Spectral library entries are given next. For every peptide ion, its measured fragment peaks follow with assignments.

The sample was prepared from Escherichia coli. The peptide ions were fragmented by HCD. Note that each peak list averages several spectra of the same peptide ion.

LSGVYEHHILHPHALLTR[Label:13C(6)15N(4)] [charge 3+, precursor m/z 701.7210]
(90.095,249)
(101.071,187)
(102.055,87) (imm(E))
(110.071,929) (imm(H))
(120.081,177)
(129.066,136)
(129.102,347)
(136.076,287) (imm(Y))
(137.116,240)
(143.118,82)
(147.112,89)
(155.127,65)
(166.061,89)
(167.092,88)
(169.133,72)
(173.128,94) (a2)
(175.119,91)
(181.060,68)
(183.113,107) (b2-H2O)
(185.127,219) (y1)
(197.128,98)
(198.087,112)
(199.071,70)
(200.139,121)
(201.123,81) (b2)
(207.124,69)
(216.097,205)
(217.082,61)
(218.150,66)
(223.155,94)
(228.134,96)
(240.134,174) (b3-H2O)
(244.092,74)
(244.129,61) (internal SGV)
(254.113,68)
(275.124,84)
(276.166,72)
(313.114,72)
(331.124,75)
(346.206,117)
(360.722,124) (y6^2+)
(409.249,63) (y7^2+)
(424.145,92)
(441.172,80)
(447.256,103)
(473.234,69)
(501.229,94)
(512.342,103) (y4)
(526.261,91)
(534.287,97)
(536.244,74)
(554.256,98)
(572.266,90)
(583.379,283) (y5)
(621.320,91)
(713.393,67)
(718.372,999)
(720.437,120) (y6)
(817.490,474) (y7)
(831.456,332)
(923.435,70) (b8)
(954.549,151) (y8)
(1067.634,164) (y9)
(1180.716,93) (y10)
Confidence: 0.99

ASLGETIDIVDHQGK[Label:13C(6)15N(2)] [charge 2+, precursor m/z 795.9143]
(90.095,641)
(91.054,98)
(101.071,169) (imm(Q))
(102.055,188) (imm(E))
(110.071,999) (imm(H))
(115.087,182)
(120.081,300)
(127.086,101)
(129.066,139)
(129.102,826)
(130.086,123)
(136.075,542)
(137.103,180)
(137.116,640) (y1-H2O)
(141.066,97) (b2-H2O)
(141.102,137)
(143.081,232)
(147.112,117)
(155.081,182)
(155.126,231) (y1)
(159.076,264) (b2)
(159.091,121)
(167.081,205)
(167.092,273)
(169.097,201)
(169.133,105)
(171.112,141)
(173.128,206)
(175.118,214)
(181.097,104)
(183.112,102)
(183.149,152)
(185.127,286)
(187.071,312)
(187.144,156)
(194.137,134) (y2-H2O)
(195.076,655)
(197.128,135)
(199.107,103)
(201.123,203)
(211.143,102)
(212.148,242) (y2)
(213.086,269)
(214.118,240)
(215.138,102)
(216.097,144)
(226.118,240)
(229.081,115)
(240.133,165)
(244.092,148)
(248.148,135)
(254.149,120) (b3-H2O)
(259.074,113)
(266.124,138)
(280.164,221)
(309.200,353)
(329.181,99) (b4)
(477.265,174) (y4)
(592.291,115) (y5)
(724.368,140)
(727.443,120)
(737.451,261)
(900.514,117)
(919.469,103) (y8)
Confidence: 0.99

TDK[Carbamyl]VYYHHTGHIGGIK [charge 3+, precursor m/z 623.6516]
(129.067,125)
(129.103,999) (y1-H2O)
(130.087,213) (y1-NH3)
(136.077,144) (imm(Y))
(145.098,75)
(147.114,347) (y1)
(171.078,324)
(173.093,126)
(189.088,299) (a2)
(209.140,102)
(217.083,441) (b2)
(226.157,82)
(262.120,77)
(270.110,91)
(301.131,142) (internal YH)
(302.051,149)
(326.137,178)
(343.163,172)
(345.179,142)
(353.147,109)
(371.158,193) (b3-NH3)
(374.242,246) (y4)
(388.184,212) (b3)
(444.246,137)
(451.255,114) (y9-H2O^2+)
(460.261,202) (y9^2+)
(464.195,167) (internal YYH)
(483.241,105)
(487.326,145) (y5)
(519.785,88) (y10-H2O^2+)
(523.260,131)
(528.792,426) (y10^2+)
(537.285,89)
(537.629,86)
(546.287,98)
(580.648,217)
(603.312,122)
(603.649,155)
(609.320,254)
(610.323,281) (y11^2+)
(612.304,117)
(617.667,140)
(617.985,213) (parent-NH3^3+)
(670.313,118)
(681.409,217) (y7)
(682.850,212) (y12-H2O^2+)
(691.856,785) (y12^2+)
(732.385,147) (y13-H2O^2+)
(741.390,653) (y13^2+)
(782.458,420) (y8)
(783.889,122)
(784.380,106)
(805.433,252)
(818.429,275) (y14-NH3^2+)
(826.934,123) (y14^2+)
(838.427,102)
(862.948,103)
(875.939,154) (y15-NH3^2+)
(876.441,192) (y15-NH3^2+ isotope)
(907.435,117)
(919.517,476) (y9)
(1040.493,109)
(1056.575,123) (y10)
(1057.577,123) (y10 isotope)
Confidence: 0.99